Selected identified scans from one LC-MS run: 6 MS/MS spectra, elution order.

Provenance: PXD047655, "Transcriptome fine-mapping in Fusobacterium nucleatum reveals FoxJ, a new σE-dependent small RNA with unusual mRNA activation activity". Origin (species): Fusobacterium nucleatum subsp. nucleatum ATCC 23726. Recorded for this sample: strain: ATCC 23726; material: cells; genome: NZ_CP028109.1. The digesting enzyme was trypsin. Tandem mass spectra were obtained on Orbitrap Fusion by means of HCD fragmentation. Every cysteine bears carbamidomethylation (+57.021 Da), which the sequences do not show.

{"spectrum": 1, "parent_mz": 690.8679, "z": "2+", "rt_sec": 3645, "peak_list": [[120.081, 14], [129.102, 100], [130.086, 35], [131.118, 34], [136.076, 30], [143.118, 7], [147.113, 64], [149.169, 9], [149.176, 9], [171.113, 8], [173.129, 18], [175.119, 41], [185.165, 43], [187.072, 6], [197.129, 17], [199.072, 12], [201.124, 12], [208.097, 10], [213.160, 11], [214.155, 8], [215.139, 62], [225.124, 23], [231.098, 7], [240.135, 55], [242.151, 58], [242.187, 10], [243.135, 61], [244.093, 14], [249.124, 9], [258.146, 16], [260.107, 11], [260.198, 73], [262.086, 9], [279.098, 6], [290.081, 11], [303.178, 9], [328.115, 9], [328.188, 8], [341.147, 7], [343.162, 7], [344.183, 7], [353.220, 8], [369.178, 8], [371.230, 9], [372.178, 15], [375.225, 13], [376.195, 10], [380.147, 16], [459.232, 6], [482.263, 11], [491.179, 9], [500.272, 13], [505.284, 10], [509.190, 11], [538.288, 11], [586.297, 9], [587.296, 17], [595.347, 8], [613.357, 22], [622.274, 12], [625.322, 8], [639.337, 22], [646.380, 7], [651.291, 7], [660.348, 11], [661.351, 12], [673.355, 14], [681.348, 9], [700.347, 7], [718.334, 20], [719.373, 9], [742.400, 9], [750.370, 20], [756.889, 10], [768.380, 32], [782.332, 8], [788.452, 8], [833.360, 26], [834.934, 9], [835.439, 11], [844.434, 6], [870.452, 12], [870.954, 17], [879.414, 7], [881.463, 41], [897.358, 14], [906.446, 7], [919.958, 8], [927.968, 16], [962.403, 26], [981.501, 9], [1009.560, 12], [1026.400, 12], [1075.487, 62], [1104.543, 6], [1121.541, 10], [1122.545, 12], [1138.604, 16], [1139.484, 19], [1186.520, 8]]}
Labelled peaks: [(147.113, "y1 +K"), (260.198, "y2 +I"), (375.225, "y3 +D"), (538.288, "y4 +Y"), (639.337, "y5 +T"), (768.380, "y6 +E"), (881.463, "y7 +I"), (1009.560, "y8 +K"), (505.284, "y8^2"), (1138.604, "y9 +E"), (243.135, "b2 +LE"), (372.178, "b3 +E"), (500.272, "b4 +K"), (613.357, "b5 +I"), (742.400, "b6 +E"), (1121.541, "b9 +TYD"), (129.102, "y1-H2O"), (130.086, "y1-NH3"), (242.187, "y2-H2O"), (750.370, "y6-H2O"), (625.322, "y10-H2O^2"), (225.124, "b2-H2O"), (482.263, "b4-H2O"), (595.347, "b5-H2O"), (215.139, "a2"), (344.183, "a3"), (353.220, "int(EKI-H2O)"), (371.230, "int(EKI)"), (380.147, "int(TYD)"), (509.190, "int(ETYD)"), (136.076, "imm Y"), (1122.545, "b9+i")]
What it could be: {"LEEKIETYDIK": "firm"}
Precursor mass error: +2.1 ppm | Matched intensity: 45% | Residues whose order the peaks leave open: L1-E2

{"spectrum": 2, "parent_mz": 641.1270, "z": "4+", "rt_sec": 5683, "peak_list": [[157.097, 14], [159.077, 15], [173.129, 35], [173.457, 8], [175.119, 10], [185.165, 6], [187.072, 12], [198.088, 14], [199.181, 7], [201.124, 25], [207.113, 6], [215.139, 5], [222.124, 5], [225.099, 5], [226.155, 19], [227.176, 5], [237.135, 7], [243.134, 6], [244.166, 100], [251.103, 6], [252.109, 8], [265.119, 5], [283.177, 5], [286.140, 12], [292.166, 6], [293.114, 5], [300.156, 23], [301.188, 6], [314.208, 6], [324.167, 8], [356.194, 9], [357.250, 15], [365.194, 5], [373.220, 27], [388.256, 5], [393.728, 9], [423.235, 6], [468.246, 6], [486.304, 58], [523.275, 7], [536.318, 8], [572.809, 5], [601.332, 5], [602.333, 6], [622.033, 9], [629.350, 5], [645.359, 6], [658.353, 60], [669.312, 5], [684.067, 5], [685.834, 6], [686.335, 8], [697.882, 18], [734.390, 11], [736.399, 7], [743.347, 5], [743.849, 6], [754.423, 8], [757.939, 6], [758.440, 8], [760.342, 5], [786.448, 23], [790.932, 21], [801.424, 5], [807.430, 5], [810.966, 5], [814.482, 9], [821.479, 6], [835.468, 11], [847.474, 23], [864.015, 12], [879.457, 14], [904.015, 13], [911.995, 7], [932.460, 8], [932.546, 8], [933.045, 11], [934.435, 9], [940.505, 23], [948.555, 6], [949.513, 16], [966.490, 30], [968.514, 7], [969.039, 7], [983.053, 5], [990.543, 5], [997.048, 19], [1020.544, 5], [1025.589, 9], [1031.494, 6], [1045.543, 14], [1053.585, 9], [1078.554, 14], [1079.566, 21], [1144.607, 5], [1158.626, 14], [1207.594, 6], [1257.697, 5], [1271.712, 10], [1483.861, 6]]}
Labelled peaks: [(244.166, "y2 +PK"), (357.250, "y3 +L"), (757.939, "y13^2"), (814.482, "y14^2 +I"), (864.015, "y15^2 +V"), (932.546, "y16^2 +H"), (622.033, "y16^3"), (1025.589, "y18^2 +SV"), (684.067, "y18^3"), (821.479, "y22^3"), (157.097, "b2 +VG"), (286.140, "b3 +E"), (835.468, "b8"), (226.155, "y2-H2O"), (758.440, "y13^2+i"), (933.045, "y16^2+i")]
What it could be: {"VGELISVHVIPRPHSEVELILPK": "good"}
Precursor mass error: +1.9 ppm | Matched intensity: 22% | Residues whose order the peaks leave open: S6-V7, P11-I20, P22-K23
Further peaks fit a co-eluting peptide: GTGILNHSFFDYEEYKGDIPTR, charge 4, m/z 640.56; its peaks: b2 159.077, y1 175.119, y3 373.220, y4 486.304, y5 601.332, y6 658.353, y7 786.448, y8 949.513, y9 1078.554, y10 1207.594

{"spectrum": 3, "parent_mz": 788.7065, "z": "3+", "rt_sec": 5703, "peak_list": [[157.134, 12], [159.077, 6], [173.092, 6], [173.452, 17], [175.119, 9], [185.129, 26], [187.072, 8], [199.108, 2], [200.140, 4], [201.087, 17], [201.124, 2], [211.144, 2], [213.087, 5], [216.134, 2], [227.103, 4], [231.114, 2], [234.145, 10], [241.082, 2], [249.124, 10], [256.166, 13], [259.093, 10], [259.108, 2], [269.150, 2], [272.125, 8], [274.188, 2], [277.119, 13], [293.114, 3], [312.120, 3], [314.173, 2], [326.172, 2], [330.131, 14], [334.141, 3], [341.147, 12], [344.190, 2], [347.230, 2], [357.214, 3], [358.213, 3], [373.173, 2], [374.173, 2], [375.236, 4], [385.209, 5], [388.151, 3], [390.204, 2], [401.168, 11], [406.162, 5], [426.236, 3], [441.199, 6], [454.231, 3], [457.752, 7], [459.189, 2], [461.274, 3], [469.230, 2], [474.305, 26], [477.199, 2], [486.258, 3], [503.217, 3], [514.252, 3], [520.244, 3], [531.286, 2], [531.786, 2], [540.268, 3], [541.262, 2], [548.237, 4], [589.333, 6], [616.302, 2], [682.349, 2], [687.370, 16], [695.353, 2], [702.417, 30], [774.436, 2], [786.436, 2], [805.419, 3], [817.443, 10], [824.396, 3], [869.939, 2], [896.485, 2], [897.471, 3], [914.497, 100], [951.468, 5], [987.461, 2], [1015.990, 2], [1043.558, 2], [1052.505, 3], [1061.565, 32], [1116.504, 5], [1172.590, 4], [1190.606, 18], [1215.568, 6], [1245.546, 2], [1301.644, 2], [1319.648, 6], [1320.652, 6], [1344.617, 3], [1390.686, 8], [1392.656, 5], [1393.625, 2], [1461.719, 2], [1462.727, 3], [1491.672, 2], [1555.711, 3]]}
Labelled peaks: [(234.145, "y2 +SK"), (347.230, "y3 +I"), (461.274, "y4 +N"), (687.370, "y6 +PE"), (344.190, "y6^2"), (786.436, "y7 +V"), (682.349, "y11^2"), (805.419, "y13^2 +FV"), (869.939, "y14^2 +E"), (951.468, "y15^2 +Y"), (1015.990, "y16^2 +E"), (187.072, "b2 +GE"), (334.141, "b3 +F"), (216.134, "y2-H2O"), (385.209, "y7-NH3^2"), (897.471, "y8-H2O"), (514.252, "y9-NH3^2"), (159.077, "a2")]
What it could be: {"GEFEYEFVRYEEVPENISK": "good"}
Precursor mass error: +0.8 ppm | Matched intensity: 12% | Residues whose order the peaks leave open: G1-E2, F7-V8, R9-E12, P14-E15, S18-K19
Further peaks fit a co-eluting peptide: IAAEEFPDLDVTVR, charge 2, m/z 787.91; its peaks: y1 175.119, b2 185.129, b3 256.166, y2 274.188, y3 375.236, y4 474.305, y5 589.333, y6 702.417, y7 817.443, y8 914.497, y9 1061.565, y10 1190.606, y11 1319.648, y12 1390.686, y13 1461.719

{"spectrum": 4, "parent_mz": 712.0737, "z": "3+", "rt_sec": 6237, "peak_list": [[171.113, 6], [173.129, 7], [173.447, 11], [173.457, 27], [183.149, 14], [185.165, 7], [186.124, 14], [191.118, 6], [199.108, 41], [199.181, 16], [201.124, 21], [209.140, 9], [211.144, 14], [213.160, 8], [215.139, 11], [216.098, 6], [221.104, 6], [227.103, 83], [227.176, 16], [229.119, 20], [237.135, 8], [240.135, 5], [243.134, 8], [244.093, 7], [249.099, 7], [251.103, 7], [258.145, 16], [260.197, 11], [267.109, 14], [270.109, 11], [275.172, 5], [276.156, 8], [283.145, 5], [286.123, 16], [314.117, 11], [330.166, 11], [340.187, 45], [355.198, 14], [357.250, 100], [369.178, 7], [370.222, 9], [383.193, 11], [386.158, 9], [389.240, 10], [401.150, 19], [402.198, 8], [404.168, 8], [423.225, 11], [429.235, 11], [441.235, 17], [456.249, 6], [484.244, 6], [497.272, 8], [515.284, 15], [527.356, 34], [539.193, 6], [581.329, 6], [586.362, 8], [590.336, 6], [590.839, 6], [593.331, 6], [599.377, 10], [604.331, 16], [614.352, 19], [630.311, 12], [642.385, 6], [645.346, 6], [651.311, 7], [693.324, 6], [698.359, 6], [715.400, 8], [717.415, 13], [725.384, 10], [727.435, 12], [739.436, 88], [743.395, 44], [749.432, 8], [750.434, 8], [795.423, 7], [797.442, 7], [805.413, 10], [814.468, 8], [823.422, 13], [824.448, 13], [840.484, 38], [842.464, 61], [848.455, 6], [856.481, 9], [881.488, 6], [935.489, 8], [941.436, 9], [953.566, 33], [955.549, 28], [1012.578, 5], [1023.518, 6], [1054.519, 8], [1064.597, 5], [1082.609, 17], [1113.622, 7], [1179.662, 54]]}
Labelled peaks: [(260.197, "y2 +LK"), (357.250, "y3 +P"), (527.356, "y5 +GL"), (642.385, "y6 +D"), (739.436, "y7 +P"), (370.222, "y7^2"), (840.484, "y8 +T"), (953.566, "y9 +L"), (1082.609, "y10 +E"), (1179.662, "y11 +P"), (590.336, "y11^2"), (229.119, "b2 +VE"), (515.284, "b5 +GKT"), (258.145, "b5^2"), (630.311, "b6 +D"), (743.395, "b7 +L"), (842.464, "b8 +V"), (955.549, "b9 +I"), (1064.597, "y10-H2O"), (581.329, "y11-H2O^2"), (199.108, "b4-NH3^2"), (497.272, "b5-H2O"), (725.384, "b7-H2O"), (824.448, "b8-H2O"), (795.423, "b15-H2O^2"), (201.124, "a2"), (715.400, "a7"), (814.468, "a8"), (171.113, "int(GL)"), (183.149, "int(IP-CO)"), (185.165, "int(LV-CO)"), (186.124, "int(GK)"), (211.144, "int(IP)"), (213.160, "int(LV)"), (215.139, "int(LT)"), (227.103, "int(PE)"), (243.134, "int(EL)"), (270.109, "int(PDG)"), (330.166, "int(TDL)"), (340.187, "int(IPE)"), (383.193, "int(PDGL)"), (402.198, "int(GKTD)"), (429.235, "int(TDLV)"), (441.235, "int(PELT)"), (593.331, "int(PDGLPL)"), (590.839, "y11^2+i")]
What it could be: {"VEGKTDLVIPELTPDGLPLK": "firm"}
Precursor mass error: +2.8 ppm | Matched intensity: 67% | Residues whose order the peaks leave open: V1-E2, G3-T5, G16-L17, L19-K20

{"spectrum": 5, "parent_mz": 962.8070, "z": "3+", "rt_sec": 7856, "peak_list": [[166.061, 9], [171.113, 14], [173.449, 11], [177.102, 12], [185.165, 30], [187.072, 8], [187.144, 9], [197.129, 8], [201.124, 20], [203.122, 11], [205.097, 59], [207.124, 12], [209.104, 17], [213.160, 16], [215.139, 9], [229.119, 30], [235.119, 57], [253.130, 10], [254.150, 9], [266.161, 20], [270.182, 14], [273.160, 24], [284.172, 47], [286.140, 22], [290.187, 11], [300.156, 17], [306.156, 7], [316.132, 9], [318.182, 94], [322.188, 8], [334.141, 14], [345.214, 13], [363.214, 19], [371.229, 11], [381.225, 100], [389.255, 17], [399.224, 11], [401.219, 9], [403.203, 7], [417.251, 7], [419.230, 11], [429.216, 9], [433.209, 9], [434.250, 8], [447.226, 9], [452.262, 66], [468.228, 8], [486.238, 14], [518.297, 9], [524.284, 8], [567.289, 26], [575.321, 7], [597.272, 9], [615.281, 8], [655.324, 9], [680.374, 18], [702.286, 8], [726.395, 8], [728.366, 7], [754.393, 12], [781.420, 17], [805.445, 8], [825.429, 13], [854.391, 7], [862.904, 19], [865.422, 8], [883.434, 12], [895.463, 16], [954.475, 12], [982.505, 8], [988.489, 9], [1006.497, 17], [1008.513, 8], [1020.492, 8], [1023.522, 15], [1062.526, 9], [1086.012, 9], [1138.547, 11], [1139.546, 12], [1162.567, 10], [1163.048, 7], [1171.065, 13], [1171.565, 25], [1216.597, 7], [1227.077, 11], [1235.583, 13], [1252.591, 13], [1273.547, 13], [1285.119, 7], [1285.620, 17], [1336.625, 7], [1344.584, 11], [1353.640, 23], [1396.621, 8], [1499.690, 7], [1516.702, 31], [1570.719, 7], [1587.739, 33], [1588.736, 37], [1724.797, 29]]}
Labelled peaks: [(284.172, "y2 +HK"), (381.225, "y3 +P"), (452.262, "y4 +A"), (567.289, "y5 +D"), (680.374, "y6 +L"), (781.420, "y7 +T"), (895.463, "y8 +N"), (1023.522, "y9 +Q"), (1138.547, "y10 +D"), (1252.591, "y11 +N"), (1353.640, "y12 +T"), (1516.702, "y13 +Y"), (1587.739, "y14 +A"), (1724.797, "y15 +H"), (862.904, "y15^2"), (1020.492, "y18^2 +TTI"), (1086.012, "y19^2 +M"), (1171.065, "y21^2 +GL"), (1235.583, "y22^2 +E"), (1285.119, "y23^2 +V"), (205.097, "b2 +FG"), (318.182, "b3 +I"), (417.251, "b4 +V"), (266.161, "y2-H2O"), (363.214, "y3-H2O"), (434.250, "y4-H2O"), (1006.497, "y9-NH3"), (1336.625, "y12-NH3"), (1570.719, "y14-NH3"), (854.391, "y15-NH3^2"), (1227.077, "y22-NH3^2"), (177.102, "a2"), (290.187, "a3"), (389.255, "a4"), (171.113, "int(GI)"), (185.165, "int(IV-CO)"), (187.072, "int(EG)"), (187.144, "int(TI-CO)"), (197.129, "int(TI-H2O)"), (201.124, "int(VE-CO)"), (207.124, "int(PH-CO)"), (209.104, "int(HA)"), (213.160, "int(IV)"), (215.139, "int(TI)"), (229.119, "int(VE)"), (235.119, "int(PH)"), (270.182, "int(GIV)"), (286.140, "int(VEG)"), (300.156, "int(EGL)"), (306.156, "int(APH)"), (316.132, "int(MTT-H2O)"), (322.188, "int(IHA)"), (334.141, "int(MTT)"), (399.224, "int(GIVE)"), (403.203, "int(GLMT)"), (447.226, "int(LMTT)"), (1139.546, "y10+i"), (1171.565, "y21^2+i"), (1285.620, "y23^2+i"), (1588.736, "y14+i")]
What it could be: {"FGIVEGLMTTIHAYTNDQNTLDAPHK": "firm"}
Precursor mass error: -0.9 ppm | Matched intensity: 76% | Residues whose order the peaks leave open: F1-G2, G6-L7, T9-I11, H25-K26

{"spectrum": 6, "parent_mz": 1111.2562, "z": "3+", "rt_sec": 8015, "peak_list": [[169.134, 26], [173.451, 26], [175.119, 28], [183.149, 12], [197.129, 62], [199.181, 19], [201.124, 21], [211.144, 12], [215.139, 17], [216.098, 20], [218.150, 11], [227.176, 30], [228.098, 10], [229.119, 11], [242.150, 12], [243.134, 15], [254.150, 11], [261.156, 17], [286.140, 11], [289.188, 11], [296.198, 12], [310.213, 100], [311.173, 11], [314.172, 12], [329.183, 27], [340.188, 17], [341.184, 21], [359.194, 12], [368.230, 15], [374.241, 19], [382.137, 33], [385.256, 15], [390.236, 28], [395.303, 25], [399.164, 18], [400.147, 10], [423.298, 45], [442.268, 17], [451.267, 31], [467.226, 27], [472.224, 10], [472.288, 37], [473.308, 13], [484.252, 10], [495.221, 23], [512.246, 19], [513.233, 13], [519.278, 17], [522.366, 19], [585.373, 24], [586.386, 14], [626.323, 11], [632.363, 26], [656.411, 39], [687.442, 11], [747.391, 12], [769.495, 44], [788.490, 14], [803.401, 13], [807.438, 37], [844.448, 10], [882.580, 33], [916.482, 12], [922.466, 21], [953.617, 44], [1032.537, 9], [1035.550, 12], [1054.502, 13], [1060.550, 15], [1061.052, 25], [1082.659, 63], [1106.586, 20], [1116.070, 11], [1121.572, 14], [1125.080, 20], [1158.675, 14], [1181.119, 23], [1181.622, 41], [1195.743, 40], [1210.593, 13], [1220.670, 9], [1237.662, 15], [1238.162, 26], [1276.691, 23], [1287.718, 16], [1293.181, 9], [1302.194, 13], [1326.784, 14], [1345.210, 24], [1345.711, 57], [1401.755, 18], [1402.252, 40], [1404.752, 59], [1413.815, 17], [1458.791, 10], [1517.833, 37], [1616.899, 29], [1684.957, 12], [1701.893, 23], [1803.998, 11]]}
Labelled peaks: [(218.150, "y2 +AK"), (289.188, "y3 +A"), (390.236, "y4 +T"), (519.278, "y5 +E"), (632.363, "y6 +I"), (747.391, "y7 +D"), (844.448, "y15^2"), (1060.550, "y19^2"), (1181.119, "y21^2 +IQ"), (1237.662, "y22^2 +I"), (1345.210, "y24^2 +SQ"), (1401.755, "y25^2 +L"), (1293.181, "b24^2"), (201.124, "y2-NH3"), (1116.070, "y20-NH3^2"), (399.164, "b5-H2O"), (400.147, "b5-NH3"), (512.246, "b6-H2O"), (513.233, "b6-NH3"), (1061.052, "y19^2+i"), (1181.622, "y21^2+i"), (1238.162, "y22^2+i"), (1345.711, "y24^2+i"), (1402.252, "y25^2+i")]
What it could be: {"GNSGTILSQIIQGFLDAVRDKEEIDIETAAK": "good"}
Precursor mass error: +4.8 ppm | Matched intensity: 23% | Residues whose order the peaks leave open: G1-I6, S8-Q9, I11-Q12, G13-D16, A17-I24, A30-K31